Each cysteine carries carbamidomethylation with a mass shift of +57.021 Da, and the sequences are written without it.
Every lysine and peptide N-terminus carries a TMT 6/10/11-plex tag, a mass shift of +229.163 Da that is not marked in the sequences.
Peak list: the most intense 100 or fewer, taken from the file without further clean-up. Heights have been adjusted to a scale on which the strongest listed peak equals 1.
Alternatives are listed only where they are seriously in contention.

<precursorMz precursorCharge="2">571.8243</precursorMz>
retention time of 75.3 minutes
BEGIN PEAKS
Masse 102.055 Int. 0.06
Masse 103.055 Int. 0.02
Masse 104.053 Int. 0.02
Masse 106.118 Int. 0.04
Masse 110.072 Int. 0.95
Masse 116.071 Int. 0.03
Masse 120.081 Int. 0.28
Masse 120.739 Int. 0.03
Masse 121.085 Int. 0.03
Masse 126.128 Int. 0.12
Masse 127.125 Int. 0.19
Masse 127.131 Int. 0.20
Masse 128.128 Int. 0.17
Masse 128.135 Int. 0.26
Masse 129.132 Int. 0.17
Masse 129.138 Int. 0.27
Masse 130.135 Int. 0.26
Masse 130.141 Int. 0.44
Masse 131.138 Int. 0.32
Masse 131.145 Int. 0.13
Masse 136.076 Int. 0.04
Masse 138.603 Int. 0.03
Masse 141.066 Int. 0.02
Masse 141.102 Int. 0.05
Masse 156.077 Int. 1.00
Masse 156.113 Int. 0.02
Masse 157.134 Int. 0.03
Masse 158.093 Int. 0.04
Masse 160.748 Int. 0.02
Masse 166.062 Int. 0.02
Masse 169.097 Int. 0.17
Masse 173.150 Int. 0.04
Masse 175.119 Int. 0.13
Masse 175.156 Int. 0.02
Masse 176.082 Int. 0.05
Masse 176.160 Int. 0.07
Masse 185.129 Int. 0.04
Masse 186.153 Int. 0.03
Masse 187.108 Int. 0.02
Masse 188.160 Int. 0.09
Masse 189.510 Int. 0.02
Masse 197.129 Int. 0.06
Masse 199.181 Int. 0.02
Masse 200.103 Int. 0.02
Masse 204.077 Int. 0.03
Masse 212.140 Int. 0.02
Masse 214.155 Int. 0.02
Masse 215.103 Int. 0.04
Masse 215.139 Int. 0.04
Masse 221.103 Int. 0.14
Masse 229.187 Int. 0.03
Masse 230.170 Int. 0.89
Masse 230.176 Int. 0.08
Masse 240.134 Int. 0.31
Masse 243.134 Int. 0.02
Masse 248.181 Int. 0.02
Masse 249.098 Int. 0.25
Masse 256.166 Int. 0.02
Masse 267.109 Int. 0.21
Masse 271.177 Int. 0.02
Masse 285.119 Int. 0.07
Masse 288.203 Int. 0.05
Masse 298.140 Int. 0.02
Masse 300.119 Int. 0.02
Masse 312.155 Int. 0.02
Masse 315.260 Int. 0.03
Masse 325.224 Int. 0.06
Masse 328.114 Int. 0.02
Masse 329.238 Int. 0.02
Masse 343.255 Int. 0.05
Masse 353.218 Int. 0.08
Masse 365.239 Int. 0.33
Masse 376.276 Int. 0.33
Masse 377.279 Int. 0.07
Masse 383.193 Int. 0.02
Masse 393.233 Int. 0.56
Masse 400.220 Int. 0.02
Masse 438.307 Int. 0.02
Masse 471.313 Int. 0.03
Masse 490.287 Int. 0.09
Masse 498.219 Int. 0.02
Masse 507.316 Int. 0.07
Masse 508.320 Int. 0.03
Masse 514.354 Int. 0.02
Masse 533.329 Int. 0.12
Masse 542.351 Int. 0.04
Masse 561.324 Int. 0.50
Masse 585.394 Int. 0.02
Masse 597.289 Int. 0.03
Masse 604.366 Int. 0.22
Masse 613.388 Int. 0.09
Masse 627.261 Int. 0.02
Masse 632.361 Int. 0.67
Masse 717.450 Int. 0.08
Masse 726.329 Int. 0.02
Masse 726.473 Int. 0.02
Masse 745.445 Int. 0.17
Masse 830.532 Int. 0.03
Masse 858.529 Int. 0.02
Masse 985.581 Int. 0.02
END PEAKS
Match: YPAALLEH
ID confidence: 99%
Formula: C51[13C]4H84N11[15N]O14
Monoisotopic mass: 1141.6334 Da
Cleavages seen: 7 of 7
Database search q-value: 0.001
Species: Drosophila melanogaster
Neutral mass: 1141.634 Da
Cleavage: one end was not made by the enzyme
Ions assigned: 156.077 = y1, 110.072 = immonium H, 230.170 = cleaved tag, 632.361 = b4, 393.233 = b1, 561.324 = b3, 130.141 = reporter, 365.239 = a1, 131.138 = reporter, 240.134 = int PAA, 129.138 = reporter, 128.135 = reporter, 130.135 = reporter, 604.366 = a4, 267.109 = y2-H2O, 127.131 = reporter, 127.125 = reporter, 129.132 = reporter, 169.097 = int PA, 128.128 = reporter, 745.445 = b5, 131.145 = reporter, 126.128 = reporter, 533.329 = a3, 490.287 = b2, 353.218 = int PAAL, 717.450 = a5, 285.119 = y2, 102.055 = immonium E, 141.102 = int PA-CO, 185.129 = int AL, 215.139 = int LE-CO, 136.076 = immonium Y, 157.134 = int AL-CO, 830.532 = a6, 858.529 = b6, 256.166 = int AAL, 243.134 = int LE

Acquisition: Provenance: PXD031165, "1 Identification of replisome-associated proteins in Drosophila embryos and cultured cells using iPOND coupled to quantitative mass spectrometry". Sample source (organism): Drosophila melanogaster. Recorded for this sample: material: whole embryos; time: 3-5 h after egg laying (post-MZT); extract: iPOND streptavidin pull-down of EdU-labelled nascent chromatin; multiplexed conditions: EdU pulse and thymidine chase replicates. The proteins underwent trypsin digestion. Ion dissociation was performed by HCD.